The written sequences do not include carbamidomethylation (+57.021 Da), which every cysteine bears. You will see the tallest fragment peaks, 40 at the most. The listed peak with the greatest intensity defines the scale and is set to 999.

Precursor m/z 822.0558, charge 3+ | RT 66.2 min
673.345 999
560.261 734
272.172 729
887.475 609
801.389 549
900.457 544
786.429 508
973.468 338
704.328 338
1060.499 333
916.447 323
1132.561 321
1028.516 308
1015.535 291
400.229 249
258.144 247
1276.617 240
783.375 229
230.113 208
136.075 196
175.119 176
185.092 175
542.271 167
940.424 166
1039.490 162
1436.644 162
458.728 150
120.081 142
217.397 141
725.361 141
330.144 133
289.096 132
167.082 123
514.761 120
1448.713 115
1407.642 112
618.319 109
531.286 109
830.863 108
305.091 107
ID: TPTAEELDTVPSYSGPSNSSTAPR
Confidence: 90%
PTMs: none; Formula: C103H162N28O42; Monoisotopic mass: 2463.1401 Da; Share of listed intensity explained: 34%; Backbone bonds with an ion: 8 of 23; Protein match: C2H2-type Zn-finger protein (A0A0F7SME5); Residues: 163-186; Species: Phaffia rhodozyma; Order taken from the database: T1-V10, P11-Y13, P16-N18, S20-A22
Fragment assignments: immonium Y 136.08, y1 175.12, y2 272.17, y9²⁺ 458.73, y5 531.29, y6 618.32, y14²⁺ 704.33, y8-H2O 801.39, y9 916.45, b9-H2O 940.42, y10 973.47, b10-H2O 1039.49, y11 1060.50, y14 1407.64

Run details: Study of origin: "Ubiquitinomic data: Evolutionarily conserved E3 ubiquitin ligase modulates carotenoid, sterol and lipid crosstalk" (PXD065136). Species of origin: Phaffia rhodozyma. Conditions of this sample: strain: CBS 6938; genotype: wild type; material: cells; time: 12 h culture; extract: K-ε-GG ubiquitin remnant peptide enrichment. The protease here was trypsin. Tandem mass spectra were obtained on Q Exactive HF-X by means of HCD fragmentation.